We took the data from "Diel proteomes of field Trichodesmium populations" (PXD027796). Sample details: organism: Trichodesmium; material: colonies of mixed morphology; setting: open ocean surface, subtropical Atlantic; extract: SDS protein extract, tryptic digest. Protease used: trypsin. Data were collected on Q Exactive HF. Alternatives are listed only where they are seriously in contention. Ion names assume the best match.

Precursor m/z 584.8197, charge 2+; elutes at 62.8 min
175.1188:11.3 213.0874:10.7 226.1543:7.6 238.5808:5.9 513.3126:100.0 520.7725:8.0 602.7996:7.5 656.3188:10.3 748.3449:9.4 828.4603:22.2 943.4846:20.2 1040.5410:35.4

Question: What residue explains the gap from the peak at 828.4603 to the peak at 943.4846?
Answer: Between the peaks lies a gap of 115.0243, matching aspartate (D), for which the residue mass is 115.0269.

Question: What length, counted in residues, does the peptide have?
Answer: It contains 10 residues.

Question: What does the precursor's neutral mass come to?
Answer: A neutral mass of 1167.625 Da follows from (m/z − 1.00728) × 2.

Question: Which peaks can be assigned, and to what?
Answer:
mz,ion
175.1188,y1 +R
513.3126,y4 +PQL
828.4603,y7 +LSD
943.4846,y8 +D
1040.5410,y9 +P
520.7725,y9++
226.1543,b2 +KP
656.3188,b6
213.0874,int. PD

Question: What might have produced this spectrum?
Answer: KPDLSDPQLR
Probability correct: 99%

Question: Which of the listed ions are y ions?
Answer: y1, y4, y7, y8 and y9.